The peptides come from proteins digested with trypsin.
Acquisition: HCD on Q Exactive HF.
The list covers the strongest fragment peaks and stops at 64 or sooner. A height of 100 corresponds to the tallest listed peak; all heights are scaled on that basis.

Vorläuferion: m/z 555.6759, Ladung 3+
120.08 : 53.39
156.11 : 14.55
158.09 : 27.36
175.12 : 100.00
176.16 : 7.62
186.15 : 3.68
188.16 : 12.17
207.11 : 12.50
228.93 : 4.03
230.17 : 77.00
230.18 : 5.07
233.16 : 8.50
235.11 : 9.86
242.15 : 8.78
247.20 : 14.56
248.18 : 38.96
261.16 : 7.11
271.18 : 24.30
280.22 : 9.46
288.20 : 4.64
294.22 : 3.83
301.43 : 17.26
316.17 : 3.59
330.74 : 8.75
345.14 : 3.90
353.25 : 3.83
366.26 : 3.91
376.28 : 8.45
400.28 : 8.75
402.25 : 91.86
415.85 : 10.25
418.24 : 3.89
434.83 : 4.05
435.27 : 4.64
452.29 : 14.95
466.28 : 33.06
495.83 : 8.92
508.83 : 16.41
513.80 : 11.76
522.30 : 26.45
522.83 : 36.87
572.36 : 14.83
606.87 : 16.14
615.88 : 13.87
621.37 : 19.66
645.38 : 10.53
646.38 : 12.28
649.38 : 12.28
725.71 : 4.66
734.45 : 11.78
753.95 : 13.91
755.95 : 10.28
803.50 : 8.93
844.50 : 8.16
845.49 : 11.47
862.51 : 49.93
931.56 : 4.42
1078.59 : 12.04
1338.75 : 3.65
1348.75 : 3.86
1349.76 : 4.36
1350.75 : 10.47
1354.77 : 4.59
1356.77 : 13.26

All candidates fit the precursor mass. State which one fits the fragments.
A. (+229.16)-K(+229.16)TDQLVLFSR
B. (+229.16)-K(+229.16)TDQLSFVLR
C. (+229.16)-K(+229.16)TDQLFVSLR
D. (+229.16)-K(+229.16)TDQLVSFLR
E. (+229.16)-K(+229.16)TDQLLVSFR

D, peptide (+229.16)-K(+229.16)TDQLVSFLR.

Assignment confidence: almost certain, 99%
Assigned peaks: {"175.12": "y1", "288.20": "y2", "435.27": "y3", "522.30": "y4", "621.37": "y5", "734.45": "y6", "862.51": "y7", "1078.59": "y9", "294.22": "b1(2+)", "803.50": "b3", "402.25": "b3(2+)", "931.56": "b4", "466.28": "b4(2+)", "522.83": "b5(2+)", "572.36": "b6(2+)", "615.88": "b7(2+)", "158.09": "y1-NH3", "271.18": "y2-NH3", "418.24": "y3-NH3", "844.50": "y7-H2O", "845.49": "y7-NH3", "606.87": "b7-H2O(2+)", "207.11": "internal SF-CO", "233.16": "internal FL-CO", "235.11": "internal SF", "242.15": "internal QL", "261.16": "internal FL", "345.14": "internal TDQ", "120.08": "imm. F", "230.17": "intact tag"}